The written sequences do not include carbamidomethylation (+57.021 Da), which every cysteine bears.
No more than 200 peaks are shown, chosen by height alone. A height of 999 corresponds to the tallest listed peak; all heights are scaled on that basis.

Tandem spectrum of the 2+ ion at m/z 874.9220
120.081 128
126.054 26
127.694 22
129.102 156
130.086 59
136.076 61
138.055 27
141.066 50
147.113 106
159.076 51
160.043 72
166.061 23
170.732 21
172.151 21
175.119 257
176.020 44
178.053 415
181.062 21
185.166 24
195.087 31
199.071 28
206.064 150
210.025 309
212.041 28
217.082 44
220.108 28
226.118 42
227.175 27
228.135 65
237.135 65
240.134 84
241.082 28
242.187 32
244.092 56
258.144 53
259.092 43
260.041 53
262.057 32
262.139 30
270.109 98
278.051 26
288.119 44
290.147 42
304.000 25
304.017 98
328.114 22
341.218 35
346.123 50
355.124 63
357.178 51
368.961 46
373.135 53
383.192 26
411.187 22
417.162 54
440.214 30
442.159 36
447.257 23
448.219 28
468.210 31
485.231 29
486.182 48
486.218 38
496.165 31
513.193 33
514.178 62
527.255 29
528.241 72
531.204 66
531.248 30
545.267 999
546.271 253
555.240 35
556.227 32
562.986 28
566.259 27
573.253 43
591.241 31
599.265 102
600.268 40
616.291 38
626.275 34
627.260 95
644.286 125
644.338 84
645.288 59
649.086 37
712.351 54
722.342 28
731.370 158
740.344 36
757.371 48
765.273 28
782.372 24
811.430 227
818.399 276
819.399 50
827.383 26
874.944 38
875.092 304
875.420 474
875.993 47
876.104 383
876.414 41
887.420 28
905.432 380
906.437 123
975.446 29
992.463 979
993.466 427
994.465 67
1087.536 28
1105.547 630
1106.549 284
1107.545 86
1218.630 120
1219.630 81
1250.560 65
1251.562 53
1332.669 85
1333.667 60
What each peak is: 141.066 b2-H2O, 159.076 b2, 175.119 y1, 199.071 internal-SE-H2O, 217.082 internal-SE, 227.175 internal-LL, 228.135 internal-NL, 241.082 internal-EE-H2O, 244.092 internal-EN, 259.092 internal-EE, 270.109 b3-H2O, 288.119 b3, 290.147 y2, 328.114 internal-SEE-H2O, 341.218 internal-NLL, 346.123 internal-SEE, 355.124 internal-EEN-H2O, 357.178 internal-ENL, 373.135 internal-EEN, 417.162 b4, 448.219 y4, 486.218 internal-EENL, 513.193 b5-H2O, 514.178 b5-NH3, 527.255 y5-H2O, 528.241 y5-NH3, 531.204 b5, 545.267 y5, 546.271 y5+i, 616.291 a6, 626.275 b6-H2O, 627.260 b6-NH3, 644.286 b6, 644.338 y6, 645.288 b6+i, 731.370 y7, 740.344 b7-NH3, 757.371 b7, 818.399 y8, 819.399 y8+i, 827.383 b8-NH3, 887.420 y9-H2O, 905.432 y9, 906.437 y9+i, 975.446 y10-NH3, 992.463 y10, 993.466 y10+i, 994.465 y10+2i, 1087.536 y11-H2O, 1105.547 y11, 1106.549 y11+i, 1107.545 y11+2i, 1218.630 y12, 1219.630 y12+i, 1332.669 y13, 1333.667 y13+i
Plausible peptides:
* ASEENLLSSSSVPSADR (confidence 0.99)
Chemical formula: C70H117N21O31
Matched intensity: 60%
Backbone bonds with an ion: 14 of 16
Protein match: Eukaryotic translation initiation factor 4E transporter (EIF4ENIF1, Q9NRA8)
Protein positions: 733-749
Neutral mass: 1747.829 Da
Residues the ladder does not order: A1-S2, S14-A15

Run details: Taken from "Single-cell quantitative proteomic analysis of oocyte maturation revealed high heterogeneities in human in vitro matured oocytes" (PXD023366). Sample: Homo sapiens. The sample: material: oocyte (single cell); time: metaphase II; treatment: in vitro maturation. Proteolytic enzyme: trypsin. Spectra were acquired by HCD fragmentation; the instrument was Q Exactive HF.